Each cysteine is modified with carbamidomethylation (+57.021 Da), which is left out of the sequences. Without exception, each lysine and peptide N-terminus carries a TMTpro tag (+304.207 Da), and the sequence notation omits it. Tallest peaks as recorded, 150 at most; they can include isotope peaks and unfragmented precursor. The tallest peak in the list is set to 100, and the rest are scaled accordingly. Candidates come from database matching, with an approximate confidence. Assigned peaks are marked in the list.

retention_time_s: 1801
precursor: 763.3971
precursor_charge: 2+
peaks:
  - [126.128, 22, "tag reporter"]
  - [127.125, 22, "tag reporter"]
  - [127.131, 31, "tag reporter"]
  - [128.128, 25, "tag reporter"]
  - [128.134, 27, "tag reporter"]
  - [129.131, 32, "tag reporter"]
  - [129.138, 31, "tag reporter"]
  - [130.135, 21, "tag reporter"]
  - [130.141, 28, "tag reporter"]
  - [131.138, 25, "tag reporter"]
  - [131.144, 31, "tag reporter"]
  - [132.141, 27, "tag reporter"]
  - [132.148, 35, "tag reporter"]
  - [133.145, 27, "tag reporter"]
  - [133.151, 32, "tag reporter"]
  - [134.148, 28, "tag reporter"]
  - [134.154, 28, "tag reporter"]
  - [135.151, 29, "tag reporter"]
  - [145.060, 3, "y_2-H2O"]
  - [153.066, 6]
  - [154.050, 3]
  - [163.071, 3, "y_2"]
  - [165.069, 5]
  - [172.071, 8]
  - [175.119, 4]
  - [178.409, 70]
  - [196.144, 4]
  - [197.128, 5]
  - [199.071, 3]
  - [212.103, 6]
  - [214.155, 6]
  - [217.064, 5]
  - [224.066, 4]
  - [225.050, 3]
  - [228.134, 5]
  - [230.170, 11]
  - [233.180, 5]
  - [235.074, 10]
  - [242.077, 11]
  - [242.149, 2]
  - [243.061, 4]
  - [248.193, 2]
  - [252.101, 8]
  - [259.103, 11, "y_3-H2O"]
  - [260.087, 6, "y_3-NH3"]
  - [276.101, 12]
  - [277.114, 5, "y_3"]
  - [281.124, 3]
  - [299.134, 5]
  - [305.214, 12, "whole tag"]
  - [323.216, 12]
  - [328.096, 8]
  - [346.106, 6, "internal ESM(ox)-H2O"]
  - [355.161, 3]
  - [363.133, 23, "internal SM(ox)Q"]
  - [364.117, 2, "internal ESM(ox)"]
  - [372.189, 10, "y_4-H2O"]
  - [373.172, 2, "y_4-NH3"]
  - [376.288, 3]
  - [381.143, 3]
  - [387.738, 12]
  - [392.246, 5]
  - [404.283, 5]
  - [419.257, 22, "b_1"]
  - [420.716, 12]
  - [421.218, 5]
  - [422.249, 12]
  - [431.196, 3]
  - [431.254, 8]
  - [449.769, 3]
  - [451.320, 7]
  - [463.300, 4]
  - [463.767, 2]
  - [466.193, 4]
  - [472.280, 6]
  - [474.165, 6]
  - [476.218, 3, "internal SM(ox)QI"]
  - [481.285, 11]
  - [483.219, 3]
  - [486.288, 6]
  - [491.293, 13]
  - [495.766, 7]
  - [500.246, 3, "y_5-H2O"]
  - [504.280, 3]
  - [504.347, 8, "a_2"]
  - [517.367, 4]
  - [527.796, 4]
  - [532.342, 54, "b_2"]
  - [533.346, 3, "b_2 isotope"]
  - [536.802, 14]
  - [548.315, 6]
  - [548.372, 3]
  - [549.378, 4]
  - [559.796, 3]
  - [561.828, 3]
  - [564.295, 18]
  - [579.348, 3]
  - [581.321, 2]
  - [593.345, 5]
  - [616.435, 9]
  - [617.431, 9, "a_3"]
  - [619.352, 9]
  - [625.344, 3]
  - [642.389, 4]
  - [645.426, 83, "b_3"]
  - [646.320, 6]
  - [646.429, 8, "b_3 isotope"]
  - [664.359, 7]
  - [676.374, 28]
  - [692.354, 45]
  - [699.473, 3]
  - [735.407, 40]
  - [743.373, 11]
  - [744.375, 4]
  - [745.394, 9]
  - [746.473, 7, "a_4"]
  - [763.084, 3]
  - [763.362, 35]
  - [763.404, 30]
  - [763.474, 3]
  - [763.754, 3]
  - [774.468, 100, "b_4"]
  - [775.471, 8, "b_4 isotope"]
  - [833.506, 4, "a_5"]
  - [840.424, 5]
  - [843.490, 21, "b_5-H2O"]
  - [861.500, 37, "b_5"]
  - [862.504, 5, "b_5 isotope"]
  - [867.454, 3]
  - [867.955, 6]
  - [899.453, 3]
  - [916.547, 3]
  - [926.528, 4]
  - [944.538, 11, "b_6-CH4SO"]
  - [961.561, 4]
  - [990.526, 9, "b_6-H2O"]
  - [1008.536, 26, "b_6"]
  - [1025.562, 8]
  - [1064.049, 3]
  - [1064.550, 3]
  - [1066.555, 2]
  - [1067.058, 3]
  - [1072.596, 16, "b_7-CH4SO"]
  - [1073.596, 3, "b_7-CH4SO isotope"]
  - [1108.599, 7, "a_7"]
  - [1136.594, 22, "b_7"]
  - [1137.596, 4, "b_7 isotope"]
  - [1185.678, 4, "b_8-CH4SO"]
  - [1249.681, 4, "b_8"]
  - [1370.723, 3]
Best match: NLIESM(ox)QINGS (secure)
Calculated monoisotopic mass: 1524.7778 Da
Intensity explained: 59%
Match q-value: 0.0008
Source protein: Trifunctional purine biosynthetic protein adenosine-3 (GART, P22102)
Residues: 780-790
Observed mass: 1524.780 Da
Cleavage: one end was not made by the enzyme

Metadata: This sample is of Homo sapiens origin. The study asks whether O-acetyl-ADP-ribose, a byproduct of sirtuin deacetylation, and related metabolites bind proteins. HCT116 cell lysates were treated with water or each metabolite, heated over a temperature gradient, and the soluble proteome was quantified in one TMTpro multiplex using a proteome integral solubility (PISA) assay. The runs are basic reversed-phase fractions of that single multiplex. Experimental condition: strain: HCT116; material: cell lysate; extract: soluble fraction after 48-58 °C heat gradient; multiplexed treatments: water control, O-acetyl-ADP-ribose, ADP-ribose, nicotinamide, NAD, AMP (1 mM each). Digestion of the proteins employed trypsin. Peptides were fragmented with HCD and the spectra were recorded on Orbitrap Fusion Lumos.